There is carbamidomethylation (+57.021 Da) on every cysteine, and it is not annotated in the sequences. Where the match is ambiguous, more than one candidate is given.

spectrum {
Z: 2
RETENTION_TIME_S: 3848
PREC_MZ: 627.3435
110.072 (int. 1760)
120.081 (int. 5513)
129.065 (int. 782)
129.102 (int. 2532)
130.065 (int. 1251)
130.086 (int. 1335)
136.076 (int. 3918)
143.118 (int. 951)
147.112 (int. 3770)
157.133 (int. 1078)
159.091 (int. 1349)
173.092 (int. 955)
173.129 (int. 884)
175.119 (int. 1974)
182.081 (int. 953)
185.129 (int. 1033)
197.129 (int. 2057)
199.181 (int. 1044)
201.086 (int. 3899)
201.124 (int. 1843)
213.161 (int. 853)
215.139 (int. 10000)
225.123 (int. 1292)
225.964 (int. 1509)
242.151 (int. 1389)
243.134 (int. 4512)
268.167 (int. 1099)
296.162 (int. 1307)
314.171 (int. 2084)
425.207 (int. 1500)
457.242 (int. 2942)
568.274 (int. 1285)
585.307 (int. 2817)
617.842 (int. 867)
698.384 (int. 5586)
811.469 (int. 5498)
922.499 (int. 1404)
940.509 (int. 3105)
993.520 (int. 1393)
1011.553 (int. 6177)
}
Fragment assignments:
y1 147.112
y3 457.242
y4 585.307
y5 698.384
y6 811.469
y7 940.509
y8 1011.553
b2 243.134
b3 314.171
y1-H2O 129.102
y1-NH3 130.086
y4-NH3 568.274
y7-H2O 922.499
b2-H2O 225.123
b3-H2O 296.162
b4-H2O 425.207
a2 215.139
LA-CO internal 157.133
AE-CO internal 173.092
LA internal 185.129
AE internal 201.086
LQ internal 242.151
immonium F 120.081
immonium Y 136.076
Call: ELAELLQFYK
Confidence in the match: 0.99
Mods: none
Precursor mass error: +1.7 ppm
Matched intensity: 78%
Cleavages seen: 7 of 9
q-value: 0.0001
Protein match: Putative transmembrane protein 41A (tmem41aa, A0A2U9CDQ3)
Location: 69-78

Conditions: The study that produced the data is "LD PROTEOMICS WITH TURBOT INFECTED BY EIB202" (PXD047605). The sample comes from Scophthalmus maximus. Recorded for this sample: material: liver lipid droplets; time: 48 hours post-injection; treatment: PBS injection (control). Proteolytic enzyme: trypsin. Tandem mass spectra were obtained on Q Exactive HF by means of HCD fragmentation.